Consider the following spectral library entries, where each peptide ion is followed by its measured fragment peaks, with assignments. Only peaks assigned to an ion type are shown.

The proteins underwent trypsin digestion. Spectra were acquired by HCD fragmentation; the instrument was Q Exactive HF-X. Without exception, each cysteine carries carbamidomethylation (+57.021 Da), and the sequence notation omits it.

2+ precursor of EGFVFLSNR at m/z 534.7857
<pre>
mass=102.057;height=11 a1
mass=120.083;height=100 imm(F)
mass=169.063;height=6 b2-H2O
mass=175.121;height=21 y1
mass=187.074;height=15 b2
mass=316.134;height=7 b3-H2O
mass=334.143;height=18 b3
mass=376.198;height=26 y3
mass=415.203;height=14 b4-H2O
mass=636.355;height=85 y5
mass=735.425;height=27 y6
</pre>
Chance of being right: 99%